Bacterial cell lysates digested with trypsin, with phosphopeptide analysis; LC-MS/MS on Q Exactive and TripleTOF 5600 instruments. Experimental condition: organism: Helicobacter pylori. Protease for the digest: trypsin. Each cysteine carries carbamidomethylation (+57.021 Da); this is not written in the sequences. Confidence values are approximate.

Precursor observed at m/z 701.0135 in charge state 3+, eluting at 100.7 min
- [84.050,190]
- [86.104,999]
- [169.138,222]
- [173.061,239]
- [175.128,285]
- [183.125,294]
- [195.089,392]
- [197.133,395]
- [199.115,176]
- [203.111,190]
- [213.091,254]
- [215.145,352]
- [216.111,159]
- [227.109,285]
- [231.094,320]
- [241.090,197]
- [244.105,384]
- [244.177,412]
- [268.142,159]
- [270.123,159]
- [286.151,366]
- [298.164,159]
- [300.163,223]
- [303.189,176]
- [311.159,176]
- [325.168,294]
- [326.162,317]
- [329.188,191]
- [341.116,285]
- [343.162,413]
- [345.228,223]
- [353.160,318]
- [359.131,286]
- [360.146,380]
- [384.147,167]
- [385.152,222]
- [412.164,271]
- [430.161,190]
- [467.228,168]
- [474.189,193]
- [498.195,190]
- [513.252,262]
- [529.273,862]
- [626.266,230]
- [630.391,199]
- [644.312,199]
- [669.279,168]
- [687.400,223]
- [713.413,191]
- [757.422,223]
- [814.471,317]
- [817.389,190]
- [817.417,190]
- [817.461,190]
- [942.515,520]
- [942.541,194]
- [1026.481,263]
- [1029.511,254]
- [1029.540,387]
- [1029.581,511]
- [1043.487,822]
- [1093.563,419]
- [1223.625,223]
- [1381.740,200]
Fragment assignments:
- 630.391: y6+
- 1093.563: y11+
- 644.312: y13++ +GH
- 173.061: b2+ +N[Deamidated]G
- 359.131: b4+ +AD
- 430.161: b5+ +A
- 814.471: y8-CH4SO+
- 942.541: y10-CH4SO+
- 1029.581: y11-CH4SO+
- 1381.740: y15-CH4SO+
- 341.116: b4-H2O+
Leading candidate: N[Deamidated]GADALISAGHSGATM[Oxidation]GLATLR (prob. 85%)
Molecular formula: C86H145N27O32S
Monoisotopic mass: 2100.0270 Da
Precursor error: -3.9 ppm
Bond coverage: 6 of 21
Neutral mass: 2100.019 Da
Order taken from the database: N1-G2, A3-D4, L6-A9, G10-H11, S12-M16, G17-R22